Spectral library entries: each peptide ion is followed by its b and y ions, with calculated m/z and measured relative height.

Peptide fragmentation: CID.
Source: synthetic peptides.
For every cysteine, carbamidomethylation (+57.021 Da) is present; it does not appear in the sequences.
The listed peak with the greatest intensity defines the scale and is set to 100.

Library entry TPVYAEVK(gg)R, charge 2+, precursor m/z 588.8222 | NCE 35
(175.119 3) "y1"
(199.108 6) "b2"
(298.176 27) "b3"
(358.706 2) "y5^2+"
(417.257 21) "y2"
(440.238 5) "y6^2+"
(461.239 21) "b4"
(489.772 29) "y7^2+"
(516.325 26) "y3"
(532.277 16) "b5"
(538.298 52) "y8^2+"
(645.368 48) "y4"
(661.319 8) "b6"
(716.405 100) "y5"
(760.388 6) "b7"
(879.468 95) "y6"
(978.537 24) "y7"
(1002.525 7) "b8"

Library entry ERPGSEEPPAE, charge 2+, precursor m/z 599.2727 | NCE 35
(286.151 13) "b2"
(316.150 11) "y3"
(413.203 100) "y4"
(440.225 1) "b4"
(441.701 3) "b8^2+"
(490.228 12) "b9^2+"
(525.746 51) "b10^2+"
(527.257 4) "b5"
(534.751 4) "y10^2+"
(542.246 4) "y5"
(656.300 6) "b6"
(785.342 75) "b7"
(882.395 8) "b8"
(912.395 44) "y9"
(1050.485 5) "b10"

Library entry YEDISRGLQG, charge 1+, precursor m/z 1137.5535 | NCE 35
(408.140 5) "b3"
(530.305 2) "y5"
(617.337 6) "y6"
(730.421 100) "y7"
(764.357 14) "b6"
(821.379 2) "b7"
(845.448 34) "y8"
(934.463 4) "b8"
(1062.521 13) "b9"

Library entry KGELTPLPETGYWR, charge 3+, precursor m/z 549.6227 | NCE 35
(313.679 10) "b6^2+"
(341.669 5) "y5^2+"
(361.198 3) "y2"
(370.221 9) "b7^2+"
(418.747 5) "b8^2+"
(428.250 2) "b4"
(454.717 100) "y7^2+"
(483.269 5) "b9^2+"
(511.259 7) "y8^2+"
(524.262 10) "y3"
(529.298 10) "b5"
(533.793 16) "b10^2+"
(559.785 2) "y9^2+"
(562.303 2) "b11^2+"
(581.283 19) "y4"
(610.309 2) "y10^2+"
(626.351 5) "b6"
(643.835 4) "b12^2+"
(682.331 10) "y5"
(736.875 1) "b13^2+"
(739.435 68) "b7"
(811.373 3) "y6"
(908.426 13) "y7"
(965.530 4) "b9"

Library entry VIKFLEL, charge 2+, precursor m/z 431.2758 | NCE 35
(132.102 7) "y1"
(213.160 26) "b2"
(261.145 5) "y2"
(325.200 3) "y5^2+"
(341.255 2) "b3"
(365.729 10) "b6^2+"
(374.229 2) "y3"
(488.323 1) "b4"
(521.297 5) "y4"
(601.407 11) "b5"
(649.392 100) "y5"
(730.450 33) "b6"
(762.476 7) "y6"

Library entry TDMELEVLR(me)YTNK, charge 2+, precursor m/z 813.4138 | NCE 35
(261.156 9) "y2"
(348.122 3) "b3"
(362.203 4) "y3"
(454.272 1) "y7^2+"
(477.165 10) "b4"
(518.793 2) "y8^2+"
(525.267 15) "y4"
(551.284 2) "b9^2+"
(575.335 15) "y9^2+"
(590.249 6) "b5"
(632.816 2) "b10^2+"
(639.856 10) "y10^2+"
(683.340 3) "b11^2+"
(695.383 26) "y5"
(705.376 100) "y11^2+"
(719.292 10) "b6"
(740.361 2) "b12^2+"
(762.890 6) "y12^2+"
(808.468 5) "y6"
(818.360 3) "b7"
(907.536 37) "y7"
(931.444 4) "b8"
(1036.579 37) "y8"
(1101.561 24) "b9"
(1149.663 28) "y9"
(1264.624 14) "b10"
(1278.705 7) "y10"
(1365.672 22) "b11"
(1409.746 1) "y11"
(1479.715 14) "b12"

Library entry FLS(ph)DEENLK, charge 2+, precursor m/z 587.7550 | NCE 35
(260.197 8) "y2"
(261.160 30) "b2"
(316.666 2) "y5^2+"
(374.240 13) "y3"
(428.158 13) "b3"
(457.679 63) "y7^2+"
(503.282 15) "y4"
(514.221 10) "y8^2+"
(543.185 17) "b4"
(632.325 14) "y5"
(672.228 8) "b5"
(747.352 20) "y6"
(801.270 3) "b6"
(914.350 100) "y7"
(915.313 33) "b7"
(1027.434 7) "y8"
(1028.397 8) "b8"

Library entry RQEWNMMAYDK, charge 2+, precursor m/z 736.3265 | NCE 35
(262.140 21) "y2"
(285.167 3) "b2"
(414.210 16) "b3"
(423.190 7) "b6^2+"
(425.203 37) "y3"
(488.710 4) "b7^2+"
(496.240 36) "y4"
(524.229 8) "b8^2+"
(600.289 7) "b4"
(605.760 1) "b9^2+"
(627.281 20) "y5"
(714.332 21) "b5"
(758.321 8) "y6"
(845.372 44) "b6"
(872.364 8) "y7"
(976.413 59) "b7"
(1047.450 100) "b8"
(1058.443 19) "y8"
(1187.486 4) "y9"
(1210.513 68) "b9"
(1315.545 9) "y10"
(1325.540 74) "b10"

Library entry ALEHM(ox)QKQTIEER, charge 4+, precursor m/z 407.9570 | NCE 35
(185.128 9) "b2"
(217.106 1) "y3^2+"
(304.162 9) "y2"
(361.847 14) "b9^3+"
(393.533 18) "y9^3+"
(399.541 7) "b10^3+"
(433.204 92) "y3"
(439.219 3) "y10^3+"
(442.555 4) "b11^3+"
(482.233 100) "y11^3+"
(491.742 1) "b8^2+"
(519.928 18) "y12^3+"
(542.266 81) "b9^2+"
(589.795 3) "y9^2+"
(598.808 11) "b10^2+"

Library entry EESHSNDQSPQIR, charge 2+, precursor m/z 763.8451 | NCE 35
(483.183 15) "b4"
(513.314 70) "y4"
(570.215 10) "b5"
(591.286 50) "y10^2+"
(600.346 35) "y5"
(634.803 100) "y11^2+"
(684.258 5) "b6"
(699.324 15) "y12^2+"
(728.405 55) "y6"
(799.285 40) "b7"
(843.432 20) "y7"
(927.344 20) "b8"
(957.475 40) "y8"
(1014.376 30) "b9"
(1044.507 75) "y9"
(1352.571 15) "b12"

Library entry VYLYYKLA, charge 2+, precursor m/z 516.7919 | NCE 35
(263.139 45) "b2"
(331.234 4) "y3"
(376.223 15) "b3"
(385.726 3) "y6^2+"
(467.258 3) "y7^2+"
(472.268 4) "b7^2+"
(494.297 13) "y4"
(539.286 4) "b4"
(657.361 37) "y5"
(702.350 2) "b5"
(770.445 100) "y6"
(830.445 2) "b6"
(933.508 4) "y7"
(943.529 2) "b7"

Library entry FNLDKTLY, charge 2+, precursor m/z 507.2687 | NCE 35
(182.081 39) "y1"
(262.119 54) "b2"
(262.658 35) "y4^2+"
(295.165 39) "y2"
(360.190 13) "b6^2+"
(375.203 26) "b3"
(396.213 2) "y3"
(416.732 100) "b7^2+"
(433.735 22) "y7^2+"
(490.230 39) "b4"
(524.308 17) "y4"
(618.325 2) "b5"
(639.335 35) "y5"
(719.372 13) "b6"
(752.419 72) "y6"
(832.456 80) "b7"
(866.462 9) "y7"

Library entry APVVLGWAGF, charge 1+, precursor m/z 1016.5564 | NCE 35
(367.234 2) "b4"
(480.224 12) "y4"
(537.246 12) "y5"
(650.330 16) "y6"
(723.419 71) "b7"
(749.398 18) "y7"
(794.456 100) "b8"
(848.466 1) "y8"
(851.477 31) "b9"